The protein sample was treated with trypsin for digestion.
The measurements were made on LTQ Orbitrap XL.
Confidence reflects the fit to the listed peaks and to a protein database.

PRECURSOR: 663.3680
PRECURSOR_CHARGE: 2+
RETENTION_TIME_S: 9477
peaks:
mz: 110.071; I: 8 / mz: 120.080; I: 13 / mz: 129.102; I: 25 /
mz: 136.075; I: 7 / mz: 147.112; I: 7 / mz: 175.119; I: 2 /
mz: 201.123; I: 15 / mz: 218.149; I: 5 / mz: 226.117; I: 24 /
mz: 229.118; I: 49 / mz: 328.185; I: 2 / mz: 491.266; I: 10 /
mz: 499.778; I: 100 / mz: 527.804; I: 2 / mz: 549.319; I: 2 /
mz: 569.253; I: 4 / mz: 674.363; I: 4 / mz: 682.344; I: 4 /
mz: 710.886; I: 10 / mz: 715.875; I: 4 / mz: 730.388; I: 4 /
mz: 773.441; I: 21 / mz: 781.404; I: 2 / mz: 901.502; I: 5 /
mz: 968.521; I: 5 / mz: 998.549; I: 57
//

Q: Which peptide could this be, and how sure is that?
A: IDVPQVEDIVAK
Certainty: firm, 99%

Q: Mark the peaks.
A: y1-H2O 129.102; y1 147.112; a2 201.123; y2 218.149; int(PQ) 226.117; b2 229.118; b3 328.185; y9-NH3(2+) 491.266; y9(2+) 499.778; y10(2+) 549.319; int(PQVED) 569.253; y6 674.363; y7 773.441; b7 781.404; y8 901.502; y9 998.549

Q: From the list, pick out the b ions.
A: b2, b3 and b7.